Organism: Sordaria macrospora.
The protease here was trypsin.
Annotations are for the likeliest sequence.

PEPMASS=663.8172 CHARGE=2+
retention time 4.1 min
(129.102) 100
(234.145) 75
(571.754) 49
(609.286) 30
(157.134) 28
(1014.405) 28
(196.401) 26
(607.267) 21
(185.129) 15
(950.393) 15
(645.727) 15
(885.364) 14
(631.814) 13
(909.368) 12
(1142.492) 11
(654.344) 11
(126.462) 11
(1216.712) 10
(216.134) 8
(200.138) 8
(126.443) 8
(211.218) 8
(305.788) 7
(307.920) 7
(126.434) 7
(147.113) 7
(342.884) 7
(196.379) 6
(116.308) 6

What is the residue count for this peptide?
11 amino acid residues.

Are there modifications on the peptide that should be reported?
Yes, this peptide has oxidation on M6.

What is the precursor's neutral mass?
Neutral mass: 1325.620 Da; formula: (m/z − 1.00728) × 2.

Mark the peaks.
147.113,y1
234.145,y2
609.286,y5
885.364,y7
1014.405,y8
1142.492,y9
571.754,y9²⁺
607.267,y10²⁺
185.129,b2
129.102,y1-H2O
216.134,y2-H2O
654.344,b6-CH4SO
157.134,a2
631.814,parent-CH4SO²⁺
200.138,int AK

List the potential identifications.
{"IAKEEM[Oxidation]PYDSK": "99%"}

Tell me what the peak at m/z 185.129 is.
Identity of m/z 185.129: b2 - the first 2 residues (IA), charge 1+.